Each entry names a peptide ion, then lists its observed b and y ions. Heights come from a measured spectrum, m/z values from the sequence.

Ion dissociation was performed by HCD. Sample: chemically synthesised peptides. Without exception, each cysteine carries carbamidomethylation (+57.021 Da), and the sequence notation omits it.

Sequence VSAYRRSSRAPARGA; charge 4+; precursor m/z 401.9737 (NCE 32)
147.076 : 4 "y2"
187.108 : 6 "b2"
236.137 : 5 "y5²⁺"
343.528 : 3 "y10³⁺"
355.197 : 18 "b9³⁺"
374.215 : 6 "y4"
393.222 : 4 "y8²⁺"
436.738 : 7 "y9²⁺"
449.917 : 5 "y12³⁺"
454.241 : 7 "b8²⁺"
471.267 : 25 "y5"
473.596 : 57 "y13³⁺"
502.606 : 100 "y14³⁺"
505.947 : 6 "b14³⁺"
542.305 : 10 "y6"

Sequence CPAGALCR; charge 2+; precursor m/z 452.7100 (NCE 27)
175.119 : 8 "y1"
258.091 : 15 "b2"
260.139 : 1 "y4²⁺"
288.650 : 2 "y5²⁺"
324.168 : 4 "y6²⁺"
329.128 : 45 "b3"
335.150 : 12 "y2"
372.695 : 93 "y7²⁺"
386.149 : 4 "b4"
448.234 : 28 "y3"
457.186 : 2 "b5"
519.271 : 20 "y4"
570.270 : 4 "b6"
576.292 : 96 "y5"
647.329 : 100 "y6"
744.382 : 24 "y7"

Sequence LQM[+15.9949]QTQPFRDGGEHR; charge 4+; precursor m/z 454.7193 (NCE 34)
156.593 : 2 "y2²⁺"
175.119 : 22 "y1"
242.150 : 10 "b2"
278.135 : 2 "y5²⁺"
312.178 : 20 "y2"
357.509 : 8 "y9³⁺"
389.185 : 6 "b3"
413.699 : 4 "y7²⁺"
487.234 : 12 "y8²⁺"
517.244 : 6 "b4"
535.760 : 100 "y9²⁺"
555.263 : 10 "y5"
599.789 : 8 "y10²⁺"
618.292 : 2 "b5"
650.313 : 8 "y11²⁺"
670.290 : 5 "y6"
714.342 : 2 "y12²⁺"

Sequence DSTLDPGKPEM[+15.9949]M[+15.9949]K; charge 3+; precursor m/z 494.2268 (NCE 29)
147.113 : 2 "y1"
203.066 : 9 "b2"
294.148 : 2 "y2"
304.114 : 3 "b3"
334.143 : 3 "y5²⁺"
417.198 : 1 "b4"
426.701 : 4 "y7²⁺"
475.228 : 100 "y8²⁺"
532.741 : 27 "y9²⁺"
589.283 : 18 "y10²⁺"
639.807 : 19 "y11²⁺"
667.279 : 21 "y5"
683.323 : 1 "y12²⁺"
795.374 : 1 "y6"
852.395 : 2 "y7"
949.448 : 6 "y8"
1064.475 : 1 "y9"

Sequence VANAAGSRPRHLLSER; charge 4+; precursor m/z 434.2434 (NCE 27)
171.113 : 5 "b2"
175.119 : 2 "y1"
285.156 : 1 "b3"
377.714 : 1 "y6²⁺"
391.194 : 1 "y3"
410.899 : 1 "b12³⁺"
436.581 : 1 "y11³⁺"
460.260 : 2 "y12³⁺"
483.939 : 7 "y13³⁺"
504.291 : 1 "y8²⁺"
521.954 : 81 "y14³⁺"
545.633 : 100 "y15³⁺"
617.362 : 3 "y5"
654.368 : 1 "y11²⁺"
689.887 : 1 "y12²⁺"
725.405 : 1 "y13²⁺"
754.421 : 1 "y6"

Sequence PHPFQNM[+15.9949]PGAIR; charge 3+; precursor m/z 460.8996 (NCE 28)
175.119 : 6 "y1"
235.119 : 40 "b2"
257.161 : 13 "y5²⁺"
288.203 : 2 "y2"
304.153 : 3 "b5²⁺"
330.679 : 2 "y6²⁺"
359.240 : 3 "y3"
361.174 : 16 "b6²⁺"
387.700 : 1 "y7²⁺"
416.262 : 12 "y4"
434.692 : 7 "b7²⁺"
451.729 : 2 "y8²⁺"
479.240 : 4 "b4"
513.314 : 100 "y5"
525.263 : 2 "y9²⁺"
573.790 : 4 "y10²⁺"
607.299 : 9 "b5"
660.350 : 4 "y6"
721.342 : 24 "b6"
774.393 : 3 "y7"
868.377 : 2 "b7"
902.451 : 1 "y8"